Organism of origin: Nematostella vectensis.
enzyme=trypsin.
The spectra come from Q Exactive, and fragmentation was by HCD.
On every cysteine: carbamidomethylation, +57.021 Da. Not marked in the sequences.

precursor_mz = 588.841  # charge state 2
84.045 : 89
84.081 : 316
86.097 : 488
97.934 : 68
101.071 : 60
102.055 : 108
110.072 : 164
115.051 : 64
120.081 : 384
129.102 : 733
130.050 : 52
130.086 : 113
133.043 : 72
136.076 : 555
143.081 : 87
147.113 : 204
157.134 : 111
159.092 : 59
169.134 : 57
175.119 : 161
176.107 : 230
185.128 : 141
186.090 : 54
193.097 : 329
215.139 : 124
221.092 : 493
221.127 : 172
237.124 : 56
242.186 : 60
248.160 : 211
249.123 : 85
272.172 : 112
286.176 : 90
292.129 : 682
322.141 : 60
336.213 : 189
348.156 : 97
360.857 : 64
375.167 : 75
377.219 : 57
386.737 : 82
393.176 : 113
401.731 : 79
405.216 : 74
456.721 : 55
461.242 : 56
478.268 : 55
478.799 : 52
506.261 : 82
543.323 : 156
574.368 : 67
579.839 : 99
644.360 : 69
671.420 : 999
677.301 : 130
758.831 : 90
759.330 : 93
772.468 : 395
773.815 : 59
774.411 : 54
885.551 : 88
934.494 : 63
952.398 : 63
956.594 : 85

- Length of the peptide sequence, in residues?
  11 residues.

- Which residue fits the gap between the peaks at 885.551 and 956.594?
  Gap of 71.043 observed, consistent with residue mass 71.037 for alanine (A).

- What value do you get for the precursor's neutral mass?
  M = (m/z − 1.00728) × 2 = 1175.667 Da.

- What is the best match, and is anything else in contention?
  GYALTPGLTRK (0.99)

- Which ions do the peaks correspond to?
  671.42 is y6 | 129.10 is y1-H2O | 292.13 is b3 | 136.08 is immonium Y | 221.09 is b2 | 86.10 is immonium L/I | 772.47 is y7 | 193.10 is a2 | 84.08 is immonium K-NH3 | 147.11 is y1 | 336.21 is y6²⁺ | 185.13 is int. AL | 215.14 is int. LT | 130.09 is y1-NH3 | 157.13 is int. AL-CO | 579.84 is precursor-H2O²⁺ | 286.18 is int. ALT | 885.55 is y8 | 956.59 is y9 | 506.26 is b5 | 386.74 is y7²⁺ | 405.22 is b4 | 574.37 is y5 | 377.22 is a4 | 478.27 is a5 | 478.80 is y9²⁺

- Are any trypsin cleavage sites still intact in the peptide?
  1, located after R10.

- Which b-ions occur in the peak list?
  b2, b3, b4 and b5.

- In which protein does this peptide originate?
  Three-domain arginine kinase (I0FXI8), residues 857 to 867 (shared; other genes: 3).